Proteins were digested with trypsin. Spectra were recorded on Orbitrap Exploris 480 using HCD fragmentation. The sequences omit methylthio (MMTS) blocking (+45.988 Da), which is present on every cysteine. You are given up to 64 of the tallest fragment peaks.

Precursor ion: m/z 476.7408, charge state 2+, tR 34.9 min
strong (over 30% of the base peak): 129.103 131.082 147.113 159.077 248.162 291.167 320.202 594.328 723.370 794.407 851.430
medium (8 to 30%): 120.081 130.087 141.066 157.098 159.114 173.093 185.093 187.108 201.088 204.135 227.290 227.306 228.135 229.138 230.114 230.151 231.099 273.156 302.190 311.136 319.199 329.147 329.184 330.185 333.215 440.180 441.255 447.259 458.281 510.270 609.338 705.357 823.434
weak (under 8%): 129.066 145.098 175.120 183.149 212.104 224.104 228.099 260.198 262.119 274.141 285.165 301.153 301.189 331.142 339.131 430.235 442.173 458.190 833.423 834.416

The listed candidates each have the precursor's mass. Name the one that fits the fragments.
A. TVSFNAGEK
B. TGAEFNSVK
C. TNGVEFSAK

Choice B, TGAEFNSVK. Matched b and y ions by option: 2 for A, 9 for B and 2 for C.

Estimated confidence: 99%
Explained peaks: 159.077 b2, 129.103 y1-H2O, 147.113 y1, 851.430 y8, 594.328 y5, 723.370 y6, 794.407 y7, 131.082 a2, 130.087 y1-NH3, 230.114 b3, 447.259 y4, 705.357 y6-H2O, 333.215 y3, 141.066 b2-H2O, 120.081 immonium F, 212.104 b3-H2O, 833.423 y8-H2O, 430.235 y4-NH3, 301.153 internal-NSV